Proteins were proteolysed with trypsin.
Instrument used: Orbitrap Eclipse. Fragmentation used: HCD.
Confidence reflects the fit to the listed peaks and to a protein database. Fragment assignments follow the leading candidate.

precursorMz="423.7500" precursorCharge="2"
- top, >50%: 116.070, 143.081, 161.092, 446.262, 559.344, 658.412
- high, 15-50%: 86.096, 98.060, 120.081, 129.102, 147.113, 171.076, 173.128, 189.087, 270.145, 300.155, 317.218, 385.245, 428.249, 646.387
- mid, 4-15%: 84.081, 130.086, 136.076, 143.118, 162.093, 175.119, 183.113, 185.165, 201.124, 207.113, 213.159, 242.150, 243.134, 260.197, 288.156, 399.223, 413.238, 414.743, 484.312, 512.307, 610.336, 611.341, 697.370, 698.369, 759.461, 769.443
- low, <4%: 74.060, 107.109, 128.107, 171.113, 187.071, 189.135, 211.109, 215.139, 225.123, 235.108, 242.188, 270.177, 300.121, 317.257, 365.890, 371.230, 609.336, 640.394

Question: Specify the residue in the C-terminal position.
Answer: Lysine [K].

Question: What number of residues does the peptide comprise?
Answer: Peptide length = 8 residues.

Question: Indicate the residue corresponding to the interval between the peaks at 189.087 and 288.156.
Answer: The two peaks differ by 99.069; this matches valine (V), residue mass 99.068.

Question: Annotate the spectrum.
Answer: 559.344 = y5; 658.412 = y6; 161.092 = a2; 446.262 = y4; 173.128 = internal TV-CO; 317.218 = y3; 189.087 = b2; 300.155 = internal LEG; 147.113 = y1; 86.096 = imm. L/I; 270.145 = b3-H2O; 171.076 = b2-H2O; 129.102 = y1-H2O; 428.249 = y4-H2O; 185.165 = internal VL-CO; 130.086 = y1-NH3; 399.223 = internal VLEG; 243.134 = internal LE; 213.159 = internal VL; 201.124 = internal TV; 183.113 = internal TV-H2O; 84.081 = imm. K-NH3; 260.197 = y2; 414.743 = parent-H2O++; 759.461 = y7; 413.238 = internal LEGL; 143.118 = internal GL-CO; 288.156 = b3; 187.071 = internal EG; 215.139 = internal LE-CO; 371.230 = y7-H2O++; 74.060 = imm. T; 225.123 = internal LE-H2O; 242.188 = y2-H2O; 171.113 = internal GL

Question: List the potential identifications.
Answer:
1. STVLEGLK, probability 99%

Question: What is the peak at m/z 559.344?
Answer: m/z 559.344 is assigned as y5, that is, the last 5 residues (LEGLK), charge 1+.

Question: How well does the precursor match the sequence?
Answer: The calculated m/z equals 423.7502; accordingly, the error equals -0.5 ppm.